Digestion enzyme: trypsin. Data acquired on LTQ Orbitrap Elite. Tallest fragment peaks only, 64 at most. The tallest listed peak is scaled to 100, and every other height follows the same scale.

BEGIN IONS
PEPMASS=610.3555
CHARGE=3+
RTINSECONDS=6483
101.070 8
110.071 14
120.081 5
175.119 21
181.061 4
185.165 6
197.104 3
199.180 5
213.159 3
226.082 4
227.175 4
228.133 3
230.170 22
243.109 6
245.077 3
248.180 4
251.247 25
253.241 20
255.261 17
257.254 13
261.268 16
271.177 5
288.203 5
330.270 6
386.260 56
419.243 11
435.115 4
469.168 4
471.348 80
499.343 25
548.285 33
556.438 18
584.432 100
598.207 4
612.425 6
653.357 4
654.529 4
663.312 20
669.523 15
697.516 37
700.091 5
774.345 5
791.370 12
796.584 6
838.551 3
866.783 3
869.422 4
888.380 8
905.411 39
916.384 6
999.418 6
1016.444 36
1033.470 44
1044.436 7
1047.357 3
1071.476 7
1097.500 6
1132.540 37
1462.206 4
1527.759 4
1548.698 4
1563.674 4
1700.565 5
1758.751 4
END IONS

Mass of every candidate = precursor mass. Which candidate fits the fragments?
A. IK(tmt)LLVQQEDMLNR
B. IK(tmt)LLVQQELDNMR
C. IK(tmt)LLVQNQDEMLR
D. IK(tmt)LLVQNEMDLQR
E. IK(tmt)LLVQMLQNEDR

(C)
b and y ions matched to peaks: 8 for A, 8 for B, 13 for C, 9 for D and 8 for E.

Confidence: firm, 99%
Ions assigned: [(101.070, "immonium Q"), (175.119, "y1"), (185.165, "LV-CO internal"), (213.159, "LV internal"), (227.175, "b2-H2O^2"), (228.133, "VQ internal"), (230.170, "tag ion"), (243.109, "QN internal"), (245.077, "DE internal"), (271.177, "y2-NH3"), (288.203, "y2"), (419.243, "y3"), (471.348, "b2"), (548.285, "y4"), (556.438, "a3"), (584.432, "b3"), (663.312, "y5"), (669.523, "a4"), (697.516, "b4"), (774.345, "y6-NH3"), (791.370, "y6"), (796.584, "b5"), (888.380, "y7-NH3"), (905.411, "y7"), (1016.444, "y8-NH3"), (1033.470, "y8"), (1132.540, "y9")]